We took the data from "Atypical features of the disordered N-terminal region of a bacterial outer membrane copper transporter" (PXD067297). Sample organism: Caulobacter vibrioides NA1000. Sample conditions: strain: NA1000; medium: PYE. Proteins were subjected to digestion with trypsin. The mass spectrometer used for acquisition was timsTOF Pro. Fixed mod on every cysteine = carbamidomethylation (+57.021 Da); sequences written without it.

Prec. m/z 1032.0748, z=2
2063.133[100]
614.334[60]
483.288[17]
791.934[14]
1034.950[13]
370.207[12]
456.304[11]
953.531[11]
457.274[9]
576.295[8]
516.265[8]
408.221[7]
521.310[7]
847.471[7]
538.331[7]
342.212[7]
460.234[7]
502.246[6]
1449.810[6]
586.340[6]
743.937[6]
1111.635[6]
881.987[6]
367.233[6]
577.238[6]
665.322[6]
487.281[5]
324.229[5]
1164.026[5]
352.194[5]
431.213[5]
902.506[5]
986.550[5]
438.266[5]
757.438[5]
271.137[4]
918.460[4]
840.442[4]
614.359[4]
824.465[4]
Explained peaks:
757.438 → y7
1111.635 → y11
1449.810 → y15
847.471 → y17 2+ +IM
370.207 → b5
483.288 → b6 +I
614.334 → b7 +M
824.465 → b9 +PL
352.194 → b5-H2O
342.212 → a5
586.340 → a7
2063.133 → p
Assignment: AGAVAIMPLGAPIGSGLGIQNR
Confidence in the match: moderate, 70%
Other possibilities: anything else - very low, 30%
Precursor neutral mass: 2062.135 Da